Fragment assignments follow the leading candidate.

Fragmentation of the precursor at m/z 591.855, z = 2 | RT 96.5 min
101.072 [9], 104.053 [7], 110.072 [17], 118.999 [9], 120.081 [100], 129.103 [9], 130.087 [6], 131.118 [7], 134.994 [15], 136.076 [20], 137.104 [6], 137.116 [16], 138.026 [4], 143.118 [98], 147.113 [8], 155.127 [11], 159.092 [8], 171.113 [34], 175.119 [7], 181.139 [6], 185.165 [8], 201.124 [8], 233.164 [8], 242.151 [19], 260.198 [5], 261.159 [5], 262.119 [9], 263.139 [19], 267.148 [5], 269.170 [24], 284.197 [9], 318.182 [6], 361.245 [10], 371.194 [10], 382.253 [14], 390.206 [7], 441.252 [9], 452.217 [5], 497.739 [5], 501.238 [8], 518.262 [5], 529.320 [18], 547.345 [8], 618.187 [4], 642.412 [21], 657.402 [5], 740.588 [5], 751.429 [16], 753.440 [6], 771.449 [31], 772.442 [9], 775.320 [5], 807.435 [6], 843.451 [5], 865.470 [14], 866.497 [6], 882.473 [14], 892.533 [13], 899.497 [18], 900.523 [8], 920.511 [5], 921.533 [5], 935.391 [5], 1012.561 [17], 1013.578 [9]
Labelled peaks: y1 +K(+8.01) at 155.127; y2 +N at 269.170; y3 +L at 382.253; y4 +F at 529.320; y5 +L at 642.412; y6 +E at 771.449; y7 +Q at 899.497; b2 +GI at 171.113; b3 +L at 284.197; y1-18 at 137.116; y6-18 at 753.440; y7-17 at 882.473; y7-18^2 at 441.252; a2 at 143.118; internal LF-28 at 233.164; internal LQ at 242.151; internal LF at 261.159; internal LQE at 371.194; internal QELF at 518.262; imm Q at 101.072; imm F at 120.081
Rank 1: GILQELFLNK(+8.01)
P(correct): 0.99
Modified residues: a heavy SILAC label on K10 | Chemical formula: C49[13C]6H91N11[15N]2O15 | Share of listed intensity explained: 56% | Cleavages seen: 8 of 9 | Source protein: Serine/threonine-protein phosphatase 1 regulatory subunit 10 (PPP1R10, Q96QC0) | Residues the ladder does not order: G1-I2

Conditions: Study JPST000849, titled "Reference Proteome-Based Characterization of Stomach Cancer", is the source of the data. The sample originates from Homo sapiens. Sample conditions: strain: SNU-1; material: cells; health: stomach cancer; fraction: fraction 7. Proteolytic enzyme: trypsin. MS/MS on Q Exactive, fragmentation by HCD.